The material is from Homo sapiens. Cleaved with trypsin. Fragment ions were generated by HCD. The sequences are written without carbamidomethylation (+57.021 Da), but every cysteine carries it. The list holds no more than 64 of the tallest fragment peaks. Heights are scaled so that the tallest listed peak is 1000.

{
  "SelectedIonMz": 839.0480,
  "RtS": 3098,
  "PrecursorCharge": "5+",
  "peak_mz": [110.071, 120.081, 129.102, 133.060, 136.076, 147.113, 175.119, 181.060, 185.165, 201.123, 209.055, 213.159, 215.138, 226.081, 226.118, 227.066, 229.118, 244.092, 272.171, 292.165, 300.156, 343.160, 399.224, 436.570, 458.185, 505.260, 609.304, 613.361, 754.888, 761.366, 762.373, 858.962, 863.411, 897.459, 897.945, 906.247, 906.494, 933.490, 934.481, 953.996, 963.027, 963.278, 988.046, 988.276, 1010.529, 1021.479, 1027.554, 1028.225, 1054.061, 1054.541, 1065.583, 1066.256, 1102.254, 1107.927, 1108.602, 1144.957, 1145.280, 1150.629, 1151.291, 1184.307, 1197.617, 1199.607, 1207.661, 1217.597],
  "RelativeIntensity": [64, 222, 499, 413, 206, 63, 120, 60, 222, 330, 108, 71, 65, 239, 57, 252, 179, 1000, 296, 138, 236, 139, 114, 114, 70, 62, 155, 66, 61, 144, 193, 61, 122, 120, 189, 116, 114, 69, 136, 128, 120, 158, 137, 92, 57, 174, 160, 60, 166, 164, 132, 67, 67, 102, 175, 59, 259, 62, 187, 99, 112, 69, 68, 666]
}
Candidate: DQVDIAVQELLQLKAQYKSLIGVEYKPVSATGAEDKDK isolated at M+1
P(correct): 90%
Mods: none
Source protein: Bifunctional glutamate/proline--tRNA ligase (EPRS1, P07814)
Location: 926-963
Taxon: Homo sapiens
Measured neutral mass: 4190.204 Da (M+1 peak)
Labelled peaks:
ion	m/z
y1-H2O	129.10
Imm-Y	136.08
y1	147.11
b2-H2O	226.08
b2-NH3	227.07
b2	244.09
int(DIA)	300.16
b3	343.16
int(VDIA)	399.22
b4	458.19
y4	505.26
y12 2+	609.30
y14 2+	754.89
y7	762.37
y8	863.41
y17 2+	897.46
y18 2+	954.00
y19 2+	1010.53
y10	1021.48
y20 2+	1054.06
y30 3+	1107.93
y31 3+	1150.63
y22 2+	1199.61
y12	1217.60